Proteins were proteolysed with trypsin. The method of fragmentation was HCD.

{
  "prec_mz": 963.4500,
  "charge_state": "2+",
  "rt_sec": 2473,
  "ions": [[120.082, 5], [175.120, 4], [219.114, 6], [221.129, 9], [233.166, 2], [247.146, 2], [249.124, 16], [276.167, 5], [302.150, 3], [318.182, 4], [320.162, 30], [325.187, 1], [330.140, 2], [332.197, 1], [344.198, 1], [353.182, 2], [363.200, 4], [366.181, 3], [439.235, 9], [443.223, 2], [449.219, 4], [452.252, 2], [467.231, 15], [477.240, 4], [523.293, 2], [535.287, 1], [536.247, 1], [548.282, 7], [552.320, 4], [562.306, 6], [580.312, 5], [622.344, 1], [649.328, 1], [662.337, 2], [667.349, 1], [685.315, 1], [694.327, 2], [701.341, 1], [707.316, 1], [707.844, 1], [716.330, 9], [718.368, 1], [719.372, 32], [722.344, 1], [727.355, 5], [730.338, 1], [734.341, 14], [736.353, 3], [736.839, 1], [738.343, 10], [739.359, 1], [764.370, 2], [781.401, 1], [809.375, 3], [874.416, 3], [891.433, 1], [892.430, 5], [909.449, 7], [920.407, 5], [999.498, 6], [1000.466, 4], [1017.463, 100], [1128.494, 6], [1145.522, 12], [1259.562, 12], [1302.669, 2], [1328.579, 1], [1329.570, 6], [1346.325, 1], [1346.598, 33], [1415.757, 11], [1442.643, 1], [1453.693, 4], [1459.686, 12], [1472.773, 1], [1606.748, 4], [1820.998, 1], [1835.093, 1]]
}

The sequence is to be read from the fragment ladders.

The precursor ion at m/z 963.4500 carries charge 2+, so its neutral mass is 1924.885 Da.

y series read C-terminus first; origin at water plus a proton (19.018):
y1 175.120: +156.102 = R
y2 276.167: +101.047 = T
y3 363.200: +87.033 = S
y4 477.240: +114.040 = N
y5 548.282: +71.042 = A
y7 734.341: +186.059 = tentatively A + D, or E + G, order unknown
y? 920.407: +186.066 = tentatively W, or A + D, or E + G, order unknown
y? 1017.463: +97.056 = P
y? 1145.522: +128.059 = Q
y? 1259.562: +114.040 = N
y? 1346.598: +87.036 = S
y? 1459.686: +113.088 = L/I
y? 1606.748: +147.062 = F
MH+ minus the last y ion: 319.14 = tentatively R + Y, order unknown

b series (read from the N-terminus; start 1.007, a proton):
b2 249.124: +248.117 = tentatively F + T, order unknown
b3 320.162: +71.038 = A
b4 467.231: +147.069 = F
b5 580.312: +113.081 = L/I
b6 667.349: +87.037 = S
b8 909.449: +242.100 = tentatively N + Q, order unknown

Partial sequence: <gap 248.117>AFLSNQP<gap 186.066><gap 186.059>ANSTR. Each L may be isoleucine.

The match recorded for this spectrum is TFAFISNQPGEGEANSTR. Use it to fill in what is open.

The gap of 248.117 is TF, calculated 248.116.
The gap of 186.066 is GE, calculated 186.064.
The gap of 186.059 is GE, calculated 186.064.
Whole peptide: calculated 1924.892 Da, measured 1924.885.

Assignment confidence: fairly high
Assignments: 120.082 imm. F; 175.120 y1; 219.114 int. FA; 221.129 a2; 249.124 b2; 276.167 y2; 302.150 b3-H2O; 320.162 b3; 330.140 int. SNQ; 332.197 int. AFI; 363.200 y3; 366.181 int. FAF; 439.235 a4; 443.223 int. ISNQ; 449.219 b4-H2O; 467.231 b4; 477.240 y4; 548.282 y5; 552.320 a5; 562.306 b5-H2O; 580.312 b5; 649.328 b6-H2O; 667.349 b6; 716.330 y7-H2O; 730.338 y14²⁺; 734.341 y7; 764.370 b7-NH3; 891.433 b8-H2O; 892.430 b8-NH3; 909.449 b8; 920.407 y9; 1017.463 y10; 1128.494 y11-NH3; 1145.522 y11; 1259.562 y12; 1328.579 y13-H2O; 1329.570 y13-NH3; 1346.598 y13; 1442.643 y14-NH3; 1459.686 y14; 1606.748 y15